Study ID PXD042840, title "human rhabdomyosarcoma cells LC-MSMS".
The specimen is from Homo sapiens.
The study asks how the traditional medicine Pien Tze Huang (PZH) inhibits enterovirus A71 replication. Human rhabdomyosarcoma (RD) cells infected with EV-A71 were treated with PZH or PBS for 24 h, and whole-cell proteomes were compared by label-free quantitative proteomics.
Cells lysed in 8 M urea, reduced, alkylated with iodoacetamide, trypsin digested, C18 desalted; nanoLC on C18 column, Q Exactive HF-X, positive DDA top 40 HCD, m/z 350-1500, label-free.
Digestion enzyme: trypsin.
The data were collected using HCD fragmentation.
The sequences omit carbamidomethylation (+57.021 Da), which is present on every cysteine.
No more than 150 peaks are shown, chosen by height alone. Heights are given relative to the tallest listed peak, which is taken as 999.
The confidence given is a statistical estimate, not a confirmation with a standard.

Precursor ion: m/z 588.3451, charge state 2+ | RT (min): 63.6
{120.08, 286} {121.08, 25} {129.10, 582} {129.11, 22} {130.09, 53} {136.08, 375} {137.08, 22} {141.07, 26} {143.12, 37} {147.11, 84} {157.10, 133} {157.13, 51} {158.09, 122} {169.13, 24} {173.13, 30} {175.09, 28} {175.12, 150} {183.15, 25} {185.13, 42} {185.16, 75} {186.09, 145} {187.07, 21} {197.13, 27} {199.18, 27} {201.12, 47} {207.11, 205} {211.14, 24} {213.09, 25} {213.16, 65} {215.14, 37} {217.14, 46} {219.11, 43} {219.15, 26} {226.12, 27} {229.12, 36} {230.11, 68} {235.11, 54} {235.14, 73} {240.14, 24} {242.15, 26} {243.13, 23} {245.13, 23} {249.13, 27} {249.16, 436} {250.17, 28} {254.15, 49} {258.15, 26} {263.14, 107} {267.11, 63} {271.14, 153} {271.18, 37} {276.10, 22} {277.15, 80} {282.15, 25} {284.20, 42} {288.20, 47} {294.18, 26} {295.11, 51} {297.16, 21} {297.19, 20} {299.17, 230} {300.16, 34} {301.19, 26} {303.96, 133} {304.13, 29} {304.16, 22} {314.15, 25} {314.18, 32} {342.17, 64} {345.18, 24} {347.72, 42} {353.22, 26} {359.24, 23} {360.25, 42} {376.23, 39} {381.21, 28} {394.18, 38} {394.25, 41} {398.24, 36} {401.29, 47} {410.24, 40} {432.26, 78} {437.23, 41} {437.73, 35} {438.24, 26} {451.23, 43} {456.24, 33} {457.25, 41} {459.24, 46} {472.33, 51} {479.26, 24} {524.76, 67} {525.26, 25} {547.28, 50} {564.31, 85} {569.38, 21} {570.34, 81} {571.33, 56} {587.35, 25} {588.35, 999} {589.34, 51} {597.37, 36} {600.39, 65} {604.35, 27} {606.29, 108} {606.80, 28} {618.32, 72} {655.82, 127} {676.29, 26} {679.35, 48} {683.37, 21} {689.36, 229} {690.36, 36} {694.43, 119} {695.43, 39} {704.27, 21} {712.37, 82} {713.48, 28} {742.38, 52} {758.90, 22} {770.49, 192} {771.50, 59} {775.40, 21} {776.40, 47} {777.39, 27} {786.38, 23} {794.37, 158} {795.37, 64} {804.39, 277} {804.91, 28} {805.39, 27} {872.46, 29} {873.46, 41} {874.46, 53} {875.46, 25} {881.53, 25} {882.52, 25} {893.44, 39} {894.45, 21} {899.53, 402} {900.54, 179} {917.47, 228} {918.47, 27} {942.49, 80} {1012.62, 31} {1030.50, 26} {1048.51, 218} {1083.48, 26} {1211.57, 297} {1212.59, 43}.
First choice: YIEGLQALLR, 0.99
PTMs: none; Monoisotopic mass: 1174.6710 Da; Matched intensity: 24%; Bond coverage: 9 of 9; Order not fixed by the main ion series: none
Assigned peaks: R immonium 129.11; Y immonium 136.08; Y immonium M+1 137.08; y1-17 158.09; y1 175.12; a2 249.16; a2 M+1 250.17; y2-17 271.18; b2 277.15; IEG-18 internal 282.15; y2 288.20; GLQ internal 299.17; IEG internal 300.16; y3 401.29; y4 472.33; y5 600.39; y6 713.48; y7 770.49; b7 775.40; y8-18 881.53; y8-17 882.52; y8 899.53; y8 M+1 900.54; y9 1012.62
Further peaks fit a co-eluting peptide: SFSLGDIYFK (2+, m/z 588.80): y1 147.11; b2 235.11; y2 294.18; y3 457.25; y4 570.34; y6 742.38; y8 942.49; b9 1030.50